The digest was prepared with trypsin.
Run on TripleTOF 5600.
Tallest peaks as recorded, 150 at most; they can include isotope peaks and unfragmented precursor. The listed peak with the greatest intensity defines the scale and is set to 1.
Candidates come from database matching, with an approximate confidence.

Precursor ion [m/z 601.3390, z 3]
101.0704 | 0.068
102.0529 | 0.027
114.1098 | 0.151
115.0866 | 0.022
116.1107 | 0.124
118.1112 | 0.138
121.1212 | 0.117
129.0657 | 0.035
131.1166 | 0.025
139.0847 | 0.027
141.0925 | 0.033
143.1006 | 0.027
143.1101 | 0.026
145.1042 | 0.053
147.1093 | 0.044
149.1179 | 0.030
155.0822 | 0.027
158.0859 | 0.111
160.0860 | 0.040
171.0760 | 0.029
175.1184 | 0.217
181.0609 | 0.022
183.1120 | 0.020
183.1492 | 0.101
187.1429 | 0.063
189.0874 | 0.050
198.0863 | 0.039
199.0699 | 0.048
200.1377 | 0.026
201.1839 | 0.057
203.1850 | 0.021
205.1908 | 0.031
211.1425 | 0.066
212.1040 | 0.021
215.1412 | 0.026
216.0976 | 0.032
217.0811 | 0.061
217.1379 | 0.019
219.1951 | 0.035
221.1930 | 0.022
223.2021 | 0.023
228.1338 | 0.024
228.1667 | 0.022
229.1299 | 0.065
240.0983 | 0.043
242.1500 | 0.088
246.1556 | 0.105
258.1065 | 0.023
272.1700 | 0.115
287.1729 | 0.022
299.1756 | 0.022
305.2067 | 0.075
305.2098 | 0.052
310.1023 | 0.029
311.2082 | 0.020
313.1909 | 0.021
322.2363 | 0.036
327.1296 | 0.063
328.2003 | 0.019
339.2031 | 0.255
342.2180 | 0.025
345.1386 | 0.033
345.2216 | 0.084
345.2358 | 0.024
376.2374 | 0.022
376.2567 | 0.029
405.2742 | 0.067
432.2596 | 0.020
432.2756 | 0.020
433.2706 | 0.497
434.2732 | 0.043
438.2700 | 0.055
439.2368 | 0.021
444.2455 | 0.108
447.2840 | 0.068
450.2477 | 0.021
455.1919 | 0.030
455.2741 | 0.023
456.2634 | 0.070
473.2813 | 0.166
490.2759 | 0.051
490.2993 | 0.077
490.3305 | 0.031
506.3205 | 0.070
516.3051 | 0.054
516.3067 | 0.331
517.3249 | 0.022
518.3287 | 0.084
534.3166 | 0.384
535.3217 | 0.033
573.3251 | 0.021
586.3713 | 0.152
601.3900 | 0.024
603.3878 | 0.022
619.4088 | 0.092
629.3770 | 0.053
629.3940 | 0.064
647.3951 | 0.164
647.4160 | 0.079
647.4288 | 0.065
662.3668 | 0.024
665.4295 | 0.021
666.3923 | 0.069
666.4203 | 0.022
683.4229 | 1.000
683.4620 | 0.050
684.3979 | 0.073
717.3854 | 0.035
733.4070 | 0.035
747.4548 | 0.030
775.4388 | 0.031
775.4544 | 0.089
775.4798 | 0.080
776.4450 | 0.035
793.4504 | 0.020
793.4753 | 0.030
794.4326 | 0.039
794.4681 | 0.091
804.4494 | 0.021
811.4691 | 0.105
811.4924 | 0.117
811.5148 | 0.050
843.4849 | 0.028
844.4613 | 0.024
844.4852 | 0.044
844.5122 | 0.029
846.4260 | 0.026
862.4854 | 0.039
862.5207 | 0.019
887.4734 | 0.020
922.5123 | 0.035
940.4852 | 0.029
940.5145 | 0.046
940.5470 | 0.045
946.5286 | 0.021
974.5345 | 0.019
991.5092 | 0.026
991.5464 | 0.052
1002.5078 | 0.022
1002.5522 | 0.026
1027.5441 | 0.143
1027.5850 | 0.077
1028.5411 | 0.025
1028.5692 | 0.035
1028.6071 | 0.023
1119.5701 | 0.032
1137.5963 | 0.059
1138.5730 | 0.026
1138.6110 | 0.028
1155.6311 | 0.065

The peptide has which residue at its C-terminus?
The residue is arginine (R).

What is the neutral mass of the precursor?
The calculation (m/z − 1.00728) × 3 returns 1800.995 Da.

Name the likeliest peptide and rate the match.
(+304.21)-QTLQSEQPLQVAR [secure, 99%]

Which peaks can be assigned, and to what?
175.1184 is y1 | 246.1556 is y2 | 345.2216 is y3 | 473.2813 is y4 | 586.3713 is y5 | 683.4229 is y6 | 342.2180 is y6^2 | 811.4691 is y7 | 940.5145 is y8 | 1027.5441 is y9 | 1155.6311 is y10 | 433.2706 is b1 | 534.3166 is b2 | 647.3951 is b3 | 775.4544 is b4 | 862.4854 is b5 | 991.5464 is b6 | 1119.5701 is b7 | 229.1299 is y2-NH3 | 328.2003 is y3-NH3 | 455.2741 is y4-H2O | 456.2634 is y4-NH3 | 666.3923 is y6-NH3 | 922.5123 is y8-H2O | 1137.5963 is y10-H2O | 1138.5730 is y10-NH3 | 516.3067 is b2-H2O | 629.3940 is b3-H2O | 844.4852 is b5-H2O | 405.2742 is a1 | 506.3205 is a2 | 619.4088 is a3 | 183.1492 is int PL-CO | 189.0874 is int SE-CO | 198.0863 is int QS-H2O | 199.0699 is int SE-H2O | 200.1377 is int QV-CO | 211.1425 is int PL | 216.0976 is int QS | 217.0811 is int SE | 228.1338 is int QV | 240.0983 is int EQ-H2O | 242.1500 is int LQ | 258.1065 is int EQ | 327.1296 is int QSE-H2O | 339.2031 is int QPL | 345.1386 is int QSE | 438.2700 is int PLQV | 101.0704 is Imm-Q | 305.2098 is intact tag | 114.1098 is reporter ion | 116.1107 is reporter ion | 118.1112 is reporter ion | 121.1212 is reporter ion | 434.2732 is b1 iso1 | 535.3217 is b2 iso1 | 1028.5411 is y9 iso1

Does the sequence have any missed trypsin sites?
It has none.

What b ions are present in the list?
b1, b2, b3, b4, b5, b6 and b7.